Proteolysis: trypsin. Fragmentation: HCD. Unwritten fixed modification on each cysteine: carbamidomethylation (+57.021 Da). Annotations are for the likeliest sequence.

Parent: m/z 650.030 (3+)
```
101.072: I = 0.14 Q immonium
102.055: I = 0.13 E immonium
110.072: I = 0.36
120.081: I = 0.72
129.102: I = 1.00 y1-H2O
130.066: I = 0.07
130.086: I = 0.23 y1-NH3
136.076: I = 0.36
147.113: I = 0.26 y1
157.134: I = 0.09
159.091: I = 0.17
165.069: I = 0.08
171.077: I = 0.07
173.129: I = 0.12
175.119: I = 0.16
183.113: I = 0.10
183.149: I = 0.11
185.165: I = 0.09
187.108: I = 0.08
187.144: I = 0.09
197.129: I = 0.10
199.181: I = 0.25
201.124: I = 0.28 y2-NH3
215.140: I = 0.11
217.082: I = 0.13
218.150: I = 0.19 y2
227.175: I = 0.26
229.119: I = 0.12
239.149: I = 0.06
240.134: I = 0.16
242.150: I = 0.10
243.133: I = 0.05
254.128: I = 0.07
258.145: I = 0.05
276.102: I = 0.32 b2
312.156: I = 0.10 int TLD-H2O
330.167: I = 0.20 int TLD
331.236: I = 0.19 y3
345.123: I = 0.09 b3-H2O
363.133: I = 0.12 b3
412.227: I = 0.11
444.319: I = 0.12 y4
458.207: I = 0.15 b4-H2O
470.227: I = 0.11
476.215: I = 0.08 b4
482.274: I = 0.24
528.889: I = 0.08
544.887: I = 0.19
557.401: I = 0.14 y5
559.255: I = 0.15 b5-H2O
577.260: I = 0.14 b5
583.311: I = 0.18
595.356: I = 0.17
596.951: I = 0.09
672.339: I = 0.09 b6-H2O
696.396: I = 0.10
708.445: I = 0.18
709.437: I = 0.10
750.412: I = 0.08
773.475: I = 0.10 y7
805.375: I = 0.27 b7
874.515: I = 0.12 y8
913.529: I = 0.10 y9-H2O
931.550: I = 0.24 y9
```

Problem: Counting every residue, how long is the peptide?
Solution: 18 amino acid residues.

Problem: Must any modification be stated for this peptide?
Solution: Yes; oxidation on M1.

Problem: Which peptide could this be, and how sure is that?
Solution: M[+15.9949]QSLTLDVLGTSELLLAK - firm

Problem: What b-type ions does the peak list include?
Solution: b2, b3, b4, b5 and b7.

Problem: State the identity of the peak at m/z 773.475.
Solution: The peak at m/z 773.475 is the ion y7, which here means the last 7 residues (SELLLAK), charge 1+.

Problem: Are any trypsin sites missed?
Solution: The peptide contains none.